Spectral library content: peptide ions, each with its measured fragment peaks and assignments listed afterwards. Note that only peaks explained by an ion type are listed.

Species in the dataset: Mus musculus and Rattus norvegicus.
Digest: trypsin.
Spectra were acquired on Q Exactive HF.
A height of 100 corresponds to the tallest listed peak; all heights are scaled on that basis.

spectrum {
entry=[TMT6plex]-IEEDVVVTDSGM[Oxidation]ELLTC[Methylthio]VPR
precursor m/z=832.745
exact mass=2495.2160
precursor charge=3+
Peak m/z & Abund [%] & label \\
112.09 & 6 & Imm-R-17 \\
158.09 & 8 & y_1-17 \\
173.13 & 6 & int VT-28 \\
175.12 & 29 & y_1 \\
183.11 & 3 & int VT-18 \\
197.13 & 16 & int VP \\
199.18 & 3 & int LL-28 \\
201.12 & 11 & int VT \\
215.14 & 5 & int LT \\
217.08 & 6 & int TD \\
225.12 & 6 & int EL-18 \\
227.17 & 3 & int LL \\
230.17 & 75 & intact tag \\
243.13 & 6 & int EL \\
255.14 & 18 & y_2-17 \\
272.17 & 37 & y_2 \\
277.08 & 3 & int M[Oxidation]E \\
315.26 & 11 & a_1 \\
343.25 & 17 & b_1 \\
371.24 & 5 & y_3 \\
472.29 & 11 & b_2 \\
520.23 & 7 & y_4 \\
601.34 & 11 & b_3 \\
621.28 & 25 & y_5 \\
716.36 & 100 & b_4 \\
734.37 & 24 & y_6 \\
787.43 & 5 & a_5 \\
815.43 & 55 & b_5 \\
847.45 & 9 & y_7 \\
886.50 & 3 & a_6 \\
914.50 & 50 & b_6 \\
976.49 & 9 & y_8 \\
1013.57 & 23 & b_7 \\
1114.62 & 8 & b_8 \\
1203.58 & 5 & y_11-64 \\
1229.64 & 6 & b_9 \\
1419.65 & 6 & y_13-64 \\
}
Confidence: very high

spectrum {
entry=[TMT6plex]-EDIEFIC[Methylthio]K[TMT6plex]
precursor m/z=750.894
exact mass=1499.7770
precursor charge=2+
Peak m/z & Abund [%] & label \\
120.08 & 17 & Imm-F \\
215.14 & 3 & int IE-28 \\
230.17 & 100 & intact tag \\
243.13 & 3 & int IE \\
331.22 & 13 & a_1 \\
359.21 & 24 & b_1 \\
376.27 & 60 & y_1 \\
474.24 & 90 & b_2 \\
525.27 & 15 & y_2 \\
559.32 & 9 & a_3 \\
587.32 & 14 & b_3 \\
638.35 & 7 & y_3 \\
716.36 & 29 & b_4 \\
741.89 & 5 & precursor-18(2+) \\
785.42 & 18 & y_4 \\
835.43 & 3 & a_5 \\
863.43 & 13 & b_5 \\
914.46 & 11 & y_5 \\
976.51 & 9 & b_6 \\
1027.54 & 19 & y_6 \\
1125.51 & 3 & b_7 \\
1142.57 & 10 & y_7 \\
}
Confidence: very high